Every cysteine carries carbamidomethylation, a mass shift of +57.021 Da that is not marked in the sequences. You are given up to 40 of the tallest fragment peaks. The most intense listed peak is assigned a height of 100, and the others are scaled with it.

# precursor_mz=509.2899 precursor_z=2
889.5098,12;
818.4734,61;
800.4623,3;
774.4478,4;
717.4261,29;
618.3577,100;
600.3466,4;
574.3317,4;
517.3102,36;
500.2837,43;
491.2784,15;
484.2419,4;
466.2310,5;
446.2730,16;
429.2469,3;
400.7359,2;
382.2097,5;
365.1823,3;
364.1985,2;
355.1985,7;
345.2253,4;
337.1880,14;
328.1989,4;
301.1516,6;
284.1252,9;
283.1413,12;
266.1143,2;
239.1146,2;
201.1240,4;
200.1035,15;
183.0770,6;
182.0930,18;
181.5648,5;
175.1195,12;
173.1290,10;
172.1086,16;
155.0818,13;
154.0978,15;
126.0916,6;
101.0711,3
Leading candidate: QATVTATK(+42.01)R (high, 99%)
Molecular formula: C42H76N14O15 | Calculated monoisotopic mass: 1016.5615 Da | Explained intensity: 83% | Bonds covered: 8 of 8 | Protein: cAMP-dependent protein kinase regulatory subunit (BCY1, P07278) | Position in protein: 378-386 | Protein's organism: Saccharomyces cerevisiae | Measured neutral mass: 1016.565 Da
Interpreted peaks: {"a1": 101.0711, "imm. K(ac)-NH3": 126.0916, "a2": 172.1086, "int TV-CO": 173.1290, "y1": 175.1195, "b2-H2O": 182.0930, "b2-NH3": 183.0770, "b2": 200.1035, "int TV": 201.1240, "b3-H2O": 283.1413, "b3-NH3": 284.1252, "b3": 301.1516, "y2-NH3": 328.1989, "y2": 345.2253, "b4-H2O": 382.2097, "y7-H2O^2": 400.7359, "y3-NH3": 429.2469, "y3": 446.2730, "b5-NH3": 484.2419, "precursor-H2O^2": 500.2837, "y4": 517.3102, "y5-H2O": 600.3466, "y5": 618.3577, "y6": 717.4261, "y7-H2O": 800.4623, "y7": 818.4734, "y8": 889.5098}

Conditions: Origin (species): Saccharomyces cerevisiae. The proteins underwent trypsin digestion. Fragment spectra were generated by HCD and measured on Orbitrap Eclipse.